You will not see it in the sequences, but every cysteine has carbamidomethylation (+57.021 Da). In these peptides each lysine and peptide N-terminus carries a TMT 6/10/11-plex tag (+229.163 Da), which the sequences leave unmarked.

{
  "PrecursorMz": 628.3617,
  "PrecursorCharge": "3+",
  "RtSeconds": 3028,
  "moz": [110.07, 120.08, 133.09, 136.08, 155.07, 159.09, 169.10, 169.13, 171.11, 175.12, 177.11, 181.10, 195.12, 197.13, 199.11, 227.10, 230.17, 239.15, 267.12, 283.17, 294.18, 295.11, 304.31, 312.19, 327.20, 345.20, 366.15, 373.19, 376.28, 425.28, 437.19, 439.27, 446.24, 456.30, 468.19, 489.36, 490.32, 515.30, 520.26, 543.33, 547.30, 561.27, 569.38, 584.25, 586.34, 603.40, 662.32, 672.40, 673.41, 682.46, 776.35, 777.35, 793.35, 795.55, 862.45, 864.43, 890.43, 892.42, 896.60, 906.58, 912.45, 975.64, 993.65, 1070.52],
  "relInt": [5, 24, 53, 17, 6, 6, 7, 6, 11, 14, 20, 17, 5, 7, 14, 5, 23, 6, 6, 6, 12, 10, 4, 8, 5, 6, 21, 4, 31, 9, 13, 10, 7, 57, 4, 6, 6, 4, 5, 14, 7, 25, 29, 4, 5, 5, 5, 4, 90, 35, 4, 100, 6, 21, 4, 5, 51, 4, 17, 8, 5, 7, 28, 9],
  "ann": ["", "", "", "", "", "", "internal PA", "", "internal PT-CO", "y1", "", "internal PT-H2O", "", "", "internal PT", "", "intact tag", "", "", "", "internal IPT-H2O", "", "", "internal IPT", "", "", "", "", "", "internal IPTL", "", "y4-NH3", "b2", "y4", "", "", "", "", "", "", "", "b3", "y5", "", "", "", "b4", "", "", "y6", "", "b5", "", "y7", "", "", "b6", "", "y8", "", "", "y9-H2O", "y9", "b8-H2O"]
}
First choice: SEN(+0.98)TDIPTLLIPAIR [99%]
Modified residues: deamidation on N3
Elemental formula: C81[13C]4H144N19[15N]O27
Monoisotopic mass: 1882.0614 Da
Matched intensity: 53%
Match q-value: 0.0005
Measured neutral mass: 1882.063 Da

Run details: Sampled organism(s): Rattus norvegicus. The sample: material: adenohypophysis; multiplexed conditions: negative control and GnRH (gonadorelin) treated. Protease for the digest: trypsin. MS2 spectra: HCD, acquired on Q Exactive HF.